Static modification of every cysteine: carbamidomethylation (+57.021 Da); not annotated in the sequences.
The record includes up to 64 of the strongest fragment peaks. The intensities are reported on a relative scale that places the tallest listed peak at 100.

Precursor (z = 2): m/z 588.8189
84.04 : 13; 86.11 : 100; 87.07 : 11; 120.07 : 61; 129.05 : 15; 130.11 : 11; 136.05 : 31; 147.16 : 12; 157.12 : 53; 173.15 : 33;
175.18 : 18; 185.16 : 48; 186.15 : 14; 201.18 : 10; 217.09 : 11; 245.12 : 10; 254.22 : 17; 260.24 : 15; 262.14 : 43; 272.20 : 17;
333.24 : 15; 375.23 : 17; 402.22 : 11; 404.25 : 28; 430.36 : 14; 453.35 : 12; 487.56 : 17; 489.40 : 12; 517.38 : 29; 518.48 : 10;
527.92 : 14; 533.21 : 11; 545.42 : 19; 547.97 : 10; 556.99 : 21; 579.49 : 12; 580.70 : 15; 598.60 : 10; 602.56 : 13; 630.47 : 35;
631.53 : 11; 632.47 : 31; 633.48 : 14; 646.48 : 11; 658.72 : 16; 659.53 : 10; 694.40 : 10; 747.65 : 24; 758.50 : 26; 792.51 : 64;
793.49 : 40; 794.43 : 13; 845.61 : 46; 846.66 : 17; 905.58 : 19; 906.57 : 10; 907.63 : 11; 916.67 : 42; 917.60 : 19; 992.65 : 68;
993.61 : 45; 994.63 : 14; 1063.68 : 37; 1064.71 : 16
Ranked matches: {"IASLCSDGILK": 0.99}
Chemical formula: C50H89N13O17S | Error: +1.1 ppm | Explained intensity: 39% | Bond coverage: 8 of 10 | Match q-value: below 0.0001 | Protein match: Uncharacterized protein (TGME49_278450, S8EWC4) | Observed mass: 1175.623 Da | Order not shown by the fragments: S6-D7, G8-I9
Peak assignments: y1 = 147.16 | a2 = 157.12 | b2 = 185.16 | b3-H2O = 254.22 | y2 = 260.24 | b3 = 272.20 | y4 = 430.36 | y8^2 = 453.35 | a5 = 517.38 | y5 or b5 = 545.42 | y6 = 632.47 | y6 isotope = 633.48 | y7 = 792.51 | y7 isotope = 793.49 | y8 = 905.58 | y8 isotope = 906.57 | y9 = 992.65 | y9 isotope = 993.61 | y10 = 1063.68 | y10 isotope = 1064.71

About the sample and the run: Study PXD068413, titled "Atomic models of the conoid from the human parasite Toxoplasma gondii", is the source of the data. Source species: Toxoplasma gondii. The protease here was trypsin. Instrument of acquisition: Orbitrap Eclipse. MS2 resolution: low (0.5 m/z tolerance).